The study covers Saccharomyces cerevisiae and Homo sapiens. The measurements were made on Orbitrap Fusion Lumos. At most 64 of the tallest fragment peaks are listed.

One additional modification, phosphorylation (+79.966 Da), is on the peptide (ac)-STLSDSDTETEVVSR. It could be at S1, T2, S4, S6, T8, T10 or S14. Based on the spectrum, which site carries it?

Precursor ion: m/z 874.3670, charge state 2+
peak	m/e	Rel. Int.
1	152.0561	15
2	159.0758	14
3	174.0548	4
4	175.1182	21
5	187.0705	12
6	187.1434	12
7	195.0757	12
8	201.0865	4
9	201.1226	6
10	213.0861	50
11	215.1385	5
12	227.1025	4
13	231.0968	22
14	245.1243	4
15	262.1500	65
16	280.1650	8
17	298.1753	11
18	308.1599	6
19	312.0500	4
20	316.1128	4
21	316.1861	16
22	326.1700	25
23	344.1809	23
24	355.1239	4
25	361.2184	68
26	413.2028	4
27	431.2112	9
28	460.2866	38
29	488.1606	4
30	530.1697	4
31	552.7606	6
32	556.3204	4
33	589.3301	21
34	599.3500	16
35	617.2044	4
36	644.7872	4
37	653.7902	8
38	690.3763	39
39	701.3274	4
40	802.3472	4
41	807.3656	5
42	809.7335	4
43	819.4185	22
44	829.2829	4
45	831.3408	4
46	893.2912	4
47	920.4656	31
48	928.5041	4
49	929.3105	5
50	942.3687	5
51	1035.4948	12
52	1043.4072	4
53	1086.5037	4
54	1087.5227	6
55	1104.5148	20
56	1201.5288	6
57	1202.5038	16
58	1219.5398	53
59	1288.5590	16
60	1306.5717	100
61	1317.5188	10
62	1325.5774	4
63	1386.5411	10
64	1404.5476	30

The site is S6, that is, (ac)-STLSDS(ph)DTETEVVSR. S6 accounts for b4+ at 431.2112 and y11+ at 1317.5188, which S4 cannot do. Judged by y8+ at 920.4656 and y9+ at 1035.4948, the fit is to S6 and not to T8. Agreement with b2+ at 231.0968, y11+ at 1317.5188 and y12+ at 1404.5476 is found for S6 but not for T2.

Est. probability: 99%
Annotation:
1306.5717 y12-H3PO4+
361.2184 y3+
262.1500 y2+
1219.5398 y11-H3PO4+
213.0861 b2-H2O+
690.3763 y6+
460.2866 y4+
920.4656 y8+
1404.5476 y12+
326.1700 b3-H2O+
344.1809 b3+
231.0968 b2+
819.4185 y7+
175.1182 y1+
589.3301 y5+
1104.5148 y10-H3PO4+
316.1861 a3+
187.1434 int. TL-CO
1035.4948 y9+
1317.5188 y11+
1386.5411 y12-H2O+
431.2112 b4+
653.7902 y12-H3PO4++
552.7606 y10-H3PO4++
201.1226 int. LS
929.3105 b8+
215.1385 int. TL
413.2028 b4-H2O+
831.3408 b8-H3PO4+
245.1243 y2-NH3+